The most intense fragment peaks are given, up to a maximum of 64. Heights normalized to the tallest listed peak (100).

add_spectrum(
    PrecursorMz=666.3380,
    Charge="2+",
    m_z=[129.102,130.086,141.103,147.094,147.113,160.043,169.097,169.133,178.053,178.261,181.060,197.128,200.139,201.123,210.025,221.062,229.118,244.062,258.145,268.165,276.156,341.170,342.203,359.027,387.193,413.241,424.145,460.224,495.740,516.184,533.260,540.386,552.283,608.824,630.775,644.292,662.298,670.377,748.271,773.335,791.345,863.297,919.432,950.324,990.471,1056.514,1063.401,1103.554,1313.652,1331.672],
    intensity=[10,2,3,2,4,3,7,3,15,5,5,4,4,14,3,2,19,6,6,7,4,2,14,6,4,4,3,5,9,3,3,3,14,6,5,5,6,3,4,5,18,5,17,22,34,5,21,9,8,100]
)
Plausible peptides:
  DLLAKEEGAEEK (0.99)
PTMs: none
Elemental formula: C56H94N14O23
Precursor mass error: -0.1 ppm
Intensity explained: 69%
Bond coverage: 9 of 11
Protein match: Myosin heavy chain, non-muscle (zip, Q99323)
Protein's organism: Drosophila melanogaster
Precursor neutral mass: 1330.661 Da
Stretches of unproven order: G8-E10
Fragment assignments: 129.102 = y1-H2O | 130.086 = y1-NH3 | 147.113 = y1 | 200.139 = AK internal | 201.123 = a2 | 229.118 = b2 | 258.145 = y2-H2O | 276.156 = y2 | 342.203 = b3 | 387.193 = y3-H2O | 413.241 = b4 | 460.224 = y8²⁺ | 495.740 = y9²⁺ | 533.260 = y5 | 552.283 = y10²⁺ | 608.824 = y11²⁺ | 644.292 = y6-H2O | 662.298 = y6 | 670.377 = b6 | 773.335 = y7-H2O | 791.345 = y7 | 919.432 = y8 | 990.471 = y9 | 1056.514 = b10 | 1103.554 = y10 | 1331.672 = p

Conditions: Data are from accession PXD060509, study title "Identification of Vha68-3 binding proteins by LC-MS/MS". Biological source: Drosophila melanogaster. Conditions of this sample: strain: S2 cell line; material: cells; extract: anti-HA immunoprecipitate, in-gel digest. Proteins were proteolysed with trypsin. Instrument = Orbitrap Fusion Lumos. Fragment m/z values are singly charged equivalents where a charge could be assigned, and as recorded otherwise.